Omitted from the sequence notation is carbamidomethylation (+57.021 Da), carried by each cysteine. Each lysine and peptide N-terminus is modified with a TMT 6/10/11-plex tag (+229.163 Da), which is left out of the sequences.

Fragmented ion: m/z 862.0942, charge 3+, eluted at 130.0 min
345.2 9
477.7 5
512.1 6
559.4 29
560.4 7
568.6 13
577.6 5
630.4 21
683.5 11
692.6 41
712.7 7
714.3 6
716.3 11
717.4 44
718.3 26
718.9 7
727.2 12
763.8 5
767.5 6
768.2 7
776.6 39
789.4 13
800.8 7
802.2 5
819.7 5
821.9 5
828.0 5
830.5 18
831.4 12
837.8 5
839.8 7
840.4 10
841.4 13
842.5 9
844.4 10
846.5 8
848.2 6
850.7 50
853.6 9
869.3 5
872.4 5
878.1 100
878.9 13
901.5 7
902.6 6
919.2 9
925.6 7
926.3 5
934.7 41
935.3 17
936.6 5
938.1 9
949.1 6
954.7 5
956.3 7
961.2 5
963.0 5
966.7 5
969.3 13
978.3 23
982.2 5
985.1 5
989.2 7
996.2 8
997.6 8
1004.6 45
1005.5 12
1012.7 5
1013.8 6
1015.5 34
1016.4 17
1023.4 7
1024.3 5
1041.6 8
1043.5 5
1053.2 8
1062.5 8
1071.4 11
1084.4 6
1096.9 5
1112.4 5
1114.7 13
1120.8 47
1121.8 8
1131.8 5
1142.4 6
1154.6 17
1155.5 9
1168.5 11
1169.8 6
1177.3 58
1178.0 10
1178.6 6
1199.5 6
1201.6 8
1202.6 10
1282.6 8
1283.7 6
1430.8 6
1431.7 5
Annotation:
m/z 345.2: y3
m/z 559.4: y5
m/z 630.4: y6
m/z 717.4: y7
m/z 830.5: y8
m/z 1015.5: y10
m/z 1114.7: y11
m/z 1201.6: y12
m/z 1430.8: y14
m/z 716.3: y14++
m/z 844.4: y17++
m/z 840.4: b5
m/z 1041.6: b8
m/z 1154.6: b9
m/z 1282.6: b10
m/z 692.6: b11++
m/z 878.1: b15++
m/z 934.7: b16++
m/z 978.3: b17++
m/z 1071.4: b19++
m/z 1120.8: b20++
m/z 1177.3: b21++
m/z 997.6: y10-H2O
m/z 683.5: b11-H2O++
m/z 727.2: b12-H2O++
m/z 776.6: b13-H2O++
m/z 969.3: b17-H2O++
m/z 1004.6: b18-H2O++
m/z 560.4: y5 13C
m/z 718.3: y7 13C
m/z 831.4: y8 13C
m/z 1016.4: y10 13C
m/z 1155.5: b9 13C
m/z 1283.7: b10 13C
m/z 1431.7: y14 13C
Proposed peptide: TMM[Oxidation]ACGGSIQTSVNALSADVLGR (confidence 0.55); or TM[Oxidation]MACGGSIQTSVNALSADVLGR (confidence 0.40)
From protein: T-complex protein 1 subunit eta (CCT7, Q99832)
Position in protein: 322-344

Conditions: The biological material was derived from Homo sapiens. Digest: trypsin. Instrument and fragmentation method: Orbitrap Fusion Lumos, CID. MS2 resolution: low (0.5 m/z tolerance).